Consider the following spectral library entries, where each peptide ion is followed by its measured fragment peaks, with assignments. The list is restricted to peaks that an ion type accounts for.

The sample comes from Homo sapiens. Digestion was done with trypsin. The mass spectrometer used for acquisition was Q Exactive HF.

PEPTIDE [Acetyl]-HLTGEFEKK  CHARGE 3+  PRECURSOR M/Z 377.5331
110.071 8 imm. H
120.081 100 imm. F
129.102 62 y1-H2O
129.595 5 y2-NH3++
130.086 17 y1-NH3
138.109 3 y2++
147.113 24 y1
152.082 41 a1
159.077 3 internal-TG
180.077 6 b1
187.072 3 internal-GE
187.145 3 internal-LT-CO
188.603 5 b3-H2O++
193.624 2 y3-H2O++
197.129 2 internal-LT-H2O
215.140 2 internal-LT
240.135 17 internal-EK-H2O
249.124 6 internal-EF-CO
257.199 3 y2-H2O
258.146 10 internal-EK
258.180 2 y2-NH3
265.166 9 a2
275.149 10 b2-H2O
275.208 16 y2
276.164 18 y4++
277.119 2 internal-EF
293.161 19 b2
331.680 4 y5-H2O++
371.532 4 precursor-H2O+++
386.241 12 y3-H2O
394.209 2 b3
404.250 8 y3
405.212 3 internal-FEK
433.221 18 b4-H2O
451.231 14 b4
551.321 16 y4
562.261 6 b5-H2O
580.275 10 b5
662.355 2 y5-H2O
737.384 3 y6
838.435 2 y7
Est. probability: 90%

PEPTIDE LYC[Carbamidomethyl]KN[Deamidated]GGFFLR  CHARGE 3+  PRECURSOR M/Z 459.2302
120.080 47 imm. F
129.113 3 imm. R
133.043 14 imm. C(cam)
136.075 100 imm. Y
158.092 5 y1-NH3
175.118 30 y1
233.164 4 internal-FL-CO
249.159 25 a2
261.161 2 internal-FL
271.177 4 y2-NH3
277.155 4 b2
283.144 5 b4++
288.201 9 y2
289.132 9 internal-C[Carbamidomethyl]K
296.107 3 internal-YC[Carbamidomethyl]-CO
324.100 7 internal-YC[Carbamidomethyl]
358.169 2 internal-KN[Deamidated]GG
404.160 3 internal-C[Carbamidomethyl]KN[Deamidated]
418.245 3 y3-NH3
435.271 14 y3
461.745 4 y8-NH3++
470.253 6 y8++
541.754 3 y9-NH3++
550.270 11 y9++
567.223 4 internal-YC[Carbamidomethyl]KN[Deamidated]
582.343 3 y4
631.802 5 y10++
639.364 7 y5
696.379 32 y6
794.381 6 y7-NH3
811.405 69 y7
922.494 3 y8-NH3
939.500 15 y8
Est. probability: 99%